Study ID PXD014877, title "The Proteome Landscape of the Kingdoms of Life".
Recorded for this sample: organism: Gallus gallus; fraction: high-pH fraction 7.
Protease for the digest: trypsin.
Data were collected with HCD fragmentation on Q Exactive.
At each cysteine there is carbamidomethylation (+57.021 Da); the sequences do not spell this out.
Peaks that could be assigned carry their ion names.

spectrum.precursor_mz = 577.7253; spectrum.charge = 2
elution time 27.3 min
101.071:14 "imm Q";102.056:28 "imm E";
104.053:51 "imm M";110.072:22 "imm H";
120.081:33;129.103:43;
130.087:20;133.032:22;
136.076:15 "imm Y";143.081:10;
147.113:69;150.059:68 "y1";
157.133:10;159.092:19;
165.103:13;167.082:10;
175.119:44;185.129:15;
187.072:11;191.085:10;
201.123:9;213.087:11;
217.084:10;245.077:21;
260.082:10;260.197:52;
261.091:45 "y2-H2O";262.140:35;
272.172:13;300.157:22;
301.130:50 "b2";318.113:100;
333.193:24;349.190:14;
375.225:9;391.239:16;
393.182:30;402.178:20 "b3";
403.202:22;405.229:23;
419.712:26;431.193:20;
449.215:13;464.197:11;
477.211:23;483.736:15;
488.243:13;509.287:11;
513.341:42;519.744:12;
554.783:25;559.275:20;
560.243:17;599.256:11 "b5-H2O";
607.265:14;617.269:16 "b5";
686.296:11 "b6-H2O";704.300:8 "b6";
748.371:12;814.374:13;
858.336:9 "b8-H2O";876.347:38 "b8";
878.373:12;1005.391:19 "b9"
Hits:
1. YHTSQSGDEM [confident, 99%]
PTMs: none
Precursor error: +1.3 ppm
Matched intensity: 29%
Backbone bonds with an ion: 6 of 9
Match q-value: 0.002
Measured neutral mass: 1153.436 Da
Peptide ends: one end was not made by the enzyme